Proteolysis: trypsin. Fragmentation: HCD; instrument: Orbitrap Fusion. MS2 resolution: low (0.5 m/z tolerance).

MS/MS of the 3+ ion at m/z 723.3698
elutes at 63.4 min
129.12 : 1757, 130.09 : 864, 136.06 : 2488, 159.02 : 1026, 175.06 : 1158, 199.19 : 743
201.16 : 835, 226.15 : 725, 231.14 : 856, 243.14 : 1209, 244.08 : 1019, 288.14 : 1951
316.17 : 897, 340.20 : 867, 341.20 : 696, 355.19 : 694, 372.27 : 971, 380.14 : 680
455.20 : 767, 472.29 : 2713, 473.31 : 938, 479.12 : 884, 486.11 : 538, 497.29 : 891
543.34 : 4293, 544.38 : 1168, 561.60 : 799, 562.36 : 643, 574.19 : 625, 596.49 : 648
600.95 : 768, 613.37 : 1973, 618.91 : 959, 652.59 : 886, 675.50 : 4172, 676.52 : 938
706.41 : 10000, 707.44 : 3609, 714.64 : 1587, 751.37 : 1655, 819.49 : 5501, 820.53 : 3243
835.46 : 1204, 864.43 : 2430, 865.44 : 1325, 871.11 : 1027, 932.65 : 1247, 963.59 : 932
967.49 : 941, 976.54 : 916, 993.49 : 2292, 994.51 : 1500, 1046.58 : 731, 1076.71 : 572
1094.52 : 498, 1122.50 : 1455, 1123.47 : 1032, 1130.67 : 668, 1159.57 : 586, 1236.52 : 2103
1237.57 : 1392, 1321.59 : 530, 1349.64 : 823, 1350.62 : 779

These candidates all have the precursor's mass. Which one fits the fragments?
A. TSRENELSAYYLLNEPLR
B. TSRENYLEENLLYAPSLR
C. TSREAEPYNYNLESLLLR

Option: B; peptide: TSRENYLEENLLYAPSLR. Matched b and y ions stand at 3 for A, 19 for B and 5 for C.

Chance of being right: 0.99
Peak annotations:
mz,ion
175.06,y1
288.14,y2
472.29,y4
543.34,y5
706.41,y6
819.49,y7
932.65,y8
1046.58,y9
751.37,b6
864.43,b7
993.49,b8
497.29,b8 2+
1122.50,b9
1236.52,b10
618.91,b10 2+
1349.64,b11
675.50,b11 2+
455.20,y4-NH3
976.54,b8-NH3
136.06,imm(Y)
473.31,y4 isotope
544.38,y5 isotope
707.44,y6 isotope
820.53,y7 isotope
865.44,b7 isotope
994.51,b8 isotope
1123.47,b9 isotope
1237.57,b10 isotope
1350.62,b11 isotope